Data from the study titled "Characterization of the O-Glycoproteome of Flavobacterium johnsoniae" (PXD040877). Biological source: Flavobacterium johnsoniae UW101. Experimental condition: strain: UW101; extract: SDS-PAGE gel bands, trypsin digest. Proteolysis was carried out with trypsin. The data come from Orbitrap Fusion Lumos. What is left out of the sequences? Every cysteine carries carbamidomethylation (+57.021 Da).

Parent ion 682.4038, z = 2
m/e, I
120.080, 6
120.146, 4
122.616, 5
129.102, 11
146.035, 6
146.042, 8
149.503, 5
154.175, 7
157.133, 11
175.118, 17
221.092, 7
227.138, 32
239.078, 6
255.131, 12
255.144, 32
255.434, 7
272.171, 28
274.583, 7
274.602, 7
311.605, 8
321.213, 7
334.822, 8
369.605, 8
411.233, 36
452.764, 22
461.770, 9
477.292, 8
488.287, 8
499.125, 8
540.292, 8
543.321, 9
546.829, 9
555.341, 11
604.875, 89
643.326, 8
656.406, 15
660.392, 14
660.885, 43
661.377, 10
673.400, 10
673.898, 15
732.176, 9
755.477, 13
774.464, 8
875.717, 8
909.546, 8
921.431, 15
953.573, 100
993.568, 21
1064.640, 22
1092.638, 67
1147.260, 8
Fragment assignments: 175.118: y1 +R, 272.171: y2 +P, 543.321: y5 +TAV, 656.406: y6 +I, 755.477: y7 +V, 953.573: y9 +PT, 477.292: y9++, 555.341: y10++ +R, 604.875: y11++ +V, 255.131: b2 +(+26)-EV, 411.233: b3 +R, 461.770: b8++, 993.568: b9 +A, 1092.638: b10 +V, 255.144: y2-NH3, 452.764: b8-H2O++, 488.287: b9-H2O++, 227.138: a2, 1064.640: a10, 673.400: prec-H2O++, 673.898: prec-H2O++ 13C
What it could be:
* (+26)-EVRPTVITAVPR - 85%
Mass error: -3.9 ppm; Backbone bonds with an ion: 10 of 11; Protein's organism: Flavobacterium johnsoniae; Residues whose order the peaks leave open: P4-T5